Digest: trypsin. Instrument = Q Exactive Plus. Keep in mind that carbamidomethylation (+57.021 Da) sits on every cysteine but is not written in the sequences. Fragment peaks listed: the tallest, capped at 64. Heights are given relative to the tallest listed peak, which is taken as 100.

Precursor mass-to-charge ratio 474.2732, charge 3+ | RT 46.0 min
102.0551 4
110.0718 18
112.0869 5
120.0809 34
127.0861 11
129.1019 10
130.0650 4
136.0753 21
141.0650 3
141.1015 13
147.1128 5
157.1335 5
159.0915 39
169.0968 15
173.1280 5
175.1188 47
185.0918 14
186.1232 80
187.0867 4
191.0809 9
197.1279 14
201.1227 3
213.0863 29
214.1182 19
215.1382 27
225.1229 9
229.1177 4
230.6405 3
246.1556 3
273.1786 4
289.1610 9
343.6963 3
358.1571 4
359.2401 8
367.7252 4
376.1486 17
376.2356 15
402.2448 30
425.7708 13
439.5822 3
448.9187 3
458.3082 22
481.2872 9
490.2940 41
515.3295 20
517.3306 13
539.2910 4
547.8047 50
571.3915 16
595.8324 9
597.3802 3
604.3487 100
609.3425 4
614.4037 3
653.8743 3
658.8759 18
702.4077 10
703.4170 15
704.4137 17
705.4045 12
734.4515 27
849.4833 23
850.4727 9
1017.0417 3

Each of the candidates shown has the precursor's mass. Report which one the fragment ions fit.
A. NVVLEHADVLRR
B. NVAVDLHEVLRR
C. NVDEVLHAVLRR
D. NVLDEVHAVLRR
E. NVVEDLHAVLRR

D, NVLDEVHAVLRR. b and y ions that find a matching peak: 4 for A, 4 for B, 6 for C, 9 for D and 7 for E.

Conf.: near certain
Peak identities: 102.06 -> E immonium, 110.07 -> H immonium, 112.09 -> R-17 immonium, 175.12 -> y1, 186.12 -> a2, 201.12 -> LD-28 internal, 214.12 -> b2, 229.12 -> LD internal, 358.16 -> LDE internal, 367.73 -> y6-17^2, 376.24 -> y6^2, 425.77 -> y7^2, 481.29 -> y8-18^2, 490.29 -> y8^2, 539.29 -> y9-17^2, 547.80 -> y9^2, 595.83 -> y10-17^2, 597.38 -> y5-17, 604.35 -> y10^2, 614.40 -> y5, 653.87 -> y11^2, 734.45 -> y6-17